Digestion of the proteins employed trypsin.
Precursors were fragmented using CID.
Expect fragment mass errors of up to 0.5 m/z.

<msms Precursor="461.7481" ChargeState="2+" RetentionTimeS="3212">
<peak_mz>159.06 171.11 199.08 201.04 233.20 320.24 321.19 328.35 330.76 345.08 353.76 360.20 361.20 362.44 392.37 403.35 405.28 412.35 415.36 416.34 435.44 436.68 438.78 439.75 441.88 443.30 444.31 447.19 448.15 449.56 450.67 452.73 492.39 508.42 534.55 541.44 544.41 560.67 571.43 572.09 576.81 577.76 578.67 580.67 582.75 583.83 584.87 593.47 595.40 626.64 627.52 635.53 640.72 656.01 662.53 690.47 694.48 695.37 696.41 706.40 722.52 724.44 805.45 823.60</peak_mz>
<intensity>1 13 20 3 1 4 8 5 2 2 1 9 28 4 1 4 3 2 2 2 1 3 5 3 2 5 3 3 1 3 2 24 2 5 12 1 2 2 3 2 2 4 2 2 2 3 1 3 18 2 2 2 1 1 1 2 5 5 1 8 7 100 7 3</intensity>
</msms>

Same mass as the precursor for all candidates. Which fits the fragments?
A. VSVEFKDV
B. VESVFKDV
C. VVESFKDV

C, which is VVESFKDV.

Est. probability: 99%
Fragment assignments:
m/z 171.11: a2
m/z 199.08: b2
m/z 328.35: b3
m/z 361.20: y3
m/z 415.36: b4
m/z 452.73: prec-H2O++
m/z 508.42: y4
m/z 544.41: b5-H2O
m/z 595.40: y5
m/z 706.40: y6-H2O
m/z 724.44: y6
m/z 823.60: y7